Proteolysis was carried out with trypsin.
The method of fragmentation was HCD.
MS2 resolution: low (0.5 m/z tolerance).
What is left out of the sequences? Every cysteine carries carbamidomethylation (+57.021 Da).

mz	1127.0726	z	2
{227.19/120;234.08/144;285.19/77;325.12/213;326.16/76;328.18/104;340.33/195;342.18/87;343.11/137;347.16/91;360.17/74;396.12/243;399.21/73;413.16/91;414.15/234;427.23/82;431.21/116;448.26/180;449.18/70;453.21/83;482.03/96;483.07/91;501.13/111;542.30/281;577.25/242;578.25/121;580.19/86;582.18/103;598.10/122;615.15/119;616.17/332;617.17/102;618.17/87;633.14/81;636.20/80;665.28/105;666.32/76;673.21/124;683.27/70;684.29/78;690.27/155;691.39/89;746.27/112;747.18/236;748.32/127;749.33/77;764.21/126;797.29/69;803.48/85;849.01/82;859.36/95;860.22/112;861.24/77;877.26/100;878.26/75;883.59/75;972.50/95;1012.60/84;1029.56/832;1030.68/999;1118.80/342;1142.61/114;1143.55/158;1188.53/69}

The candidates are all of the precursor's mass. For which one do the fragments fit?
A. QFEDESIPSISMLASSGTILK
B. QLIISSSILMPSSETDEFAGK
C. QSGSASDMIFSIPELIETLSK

C: QSGSASDMIFSIPELIETLSK. Count of matched b and y ions: 2 for A, 1 for B and 14 for C.

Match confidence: secure, 99%
Marked peaks:
* 234.08 = y2
* 342.18 = b4-H2O
* 343.11 = b4-NH3
* 347.16 = y3
* 360.17 = b4
* 413.16 = b5-H2O
* 414.15 = b5-NH3
* 431.21 = b5 or y4-NH3
* 448.26 = y4
* 449.18 = y4 isotope
* 501.13 = b6-NH3
* 577.25 = y5
* 578.25 = y5 isotope
* 615.15 = b7-H2O
* 616.17 = b7-NH3
* 617.17 = b7-NH3 isotope
* 633.14 = b7
* 690.27 = y6
* 691.39 = y6 isotope
* 746.27 = b8-H2O
* 747.18 = b8-NH3
* 748.32 = b8-NH3 isotope
* 764.21 = b8
* 803.48 = y7
* 859.36 = b9-H2O or y15-H2O++
* 860.22 = b9-NH3
* 861.24 = b9-NH3 isotope
* 877.26 = b9
* 1029.56 = y9
* 1142.61 = y10